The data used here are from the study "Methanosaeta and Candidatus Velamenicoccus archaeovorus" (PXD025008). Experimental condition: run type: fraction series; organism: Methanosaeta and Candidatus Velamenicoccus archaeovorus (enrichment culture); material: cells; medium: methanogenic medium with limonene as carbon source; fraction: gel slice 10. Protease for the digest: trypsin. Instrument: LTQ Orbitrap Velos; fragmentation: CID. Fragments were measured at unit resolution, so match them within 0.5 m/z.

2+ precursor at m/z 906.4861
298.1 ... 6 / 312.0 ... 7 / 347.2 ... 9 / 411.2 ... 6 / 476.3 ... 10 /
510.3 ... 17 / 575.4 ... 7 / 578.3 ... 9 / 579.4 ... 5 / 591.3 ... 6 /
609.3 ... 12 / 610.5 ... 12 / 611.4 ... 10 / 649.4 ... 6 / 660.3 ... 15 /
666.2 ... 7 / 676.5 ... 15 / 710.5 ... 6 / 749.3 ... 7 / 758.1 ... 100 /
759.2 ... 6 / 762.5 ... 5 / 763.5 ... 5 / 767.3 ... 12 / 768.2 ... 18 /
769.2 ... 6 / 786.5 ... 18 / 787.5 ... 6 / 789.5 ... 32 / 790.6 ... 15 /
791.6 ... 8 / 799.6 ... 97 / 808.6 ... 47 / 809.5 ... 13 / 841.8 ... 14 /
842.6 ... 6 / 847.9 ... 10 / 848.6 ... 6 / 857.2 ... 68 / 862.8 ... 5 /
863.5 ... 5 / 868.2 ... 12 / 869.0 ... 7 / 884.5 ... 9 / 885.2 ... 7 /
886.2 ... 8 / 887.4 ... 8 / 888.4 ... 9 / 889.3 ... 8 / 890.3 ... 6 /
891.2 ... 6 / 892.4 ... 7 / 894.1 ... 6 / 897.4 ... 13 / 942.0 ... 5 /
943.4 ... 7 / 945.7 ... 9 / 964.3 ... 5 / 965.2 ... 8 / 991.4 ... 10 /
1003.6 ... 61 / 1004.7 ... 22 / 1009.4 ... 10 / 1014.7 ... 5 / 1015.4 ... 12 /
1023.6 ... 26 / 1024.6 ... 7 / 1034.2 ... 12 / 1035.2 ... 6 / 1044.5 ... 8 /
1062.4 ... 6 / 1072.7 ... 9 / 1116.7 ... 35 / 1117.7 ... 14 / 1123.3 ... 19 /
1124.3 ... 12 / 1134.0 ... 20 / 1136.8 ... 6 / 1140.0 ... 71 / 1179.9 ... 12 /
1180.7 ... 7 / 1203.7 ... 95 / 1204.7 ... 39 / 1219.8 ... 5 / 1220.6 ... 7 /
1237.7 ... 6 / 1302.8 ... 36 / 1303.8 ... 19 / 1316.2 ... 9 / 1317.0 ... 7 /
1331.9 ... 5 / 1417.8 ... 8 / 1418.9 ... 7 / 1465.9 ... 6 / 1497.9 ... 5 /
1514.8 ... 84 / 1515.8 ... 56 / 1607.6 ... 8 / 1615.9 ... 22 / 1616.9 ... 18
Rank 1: VPTPDVSLVDLTVEAEK - 0.99
Chemical formula: C80H134N18O29
Theoretical neutral mass: 1810.9564 Da
Precursor error: +0.7 ppm
Residues the ladder does not order: V9-D10, A15-K17
Assignments: 298.1 is b3, 347.2 is y3, 476.3 is y4, 510.3 is b5, 575.4 is y5, 591.3 is b6-H2O, 609.3 is b6, 676.5 is y6, 758.1 is y14²⁺, 789.5 is y7, 790.6 is y7 isotope, 799.6 is y15-H2O²⁺, 808.6 is y15²⁺, 809.5 is b8, 857.2 is y16²⁺, 897.4 is p-H2O²⁺, 1003.6 is y9, 1004.7 is y9 isotope, 1023.6 is b10, 1024.6 is b10 isotope, 1116.7 is y10, 1117.7 is y10 isotope, 1136.8 is b11, 1203.7 is y11, 1204.7 is y11 isotope, 1219.8 is b12-H2O, 1237.7 is b12, 1302.8 is y12, 1303.8 is y12 isotope, 1417.8 is y13, 1418.9 is y13 isotope, 1465.9 is b14, 1497.9 is y14-NH3, 1514.8 is y14, 1515.8 is y14 isotope, 1615.9 is y15, 1616.9 is y15 isotope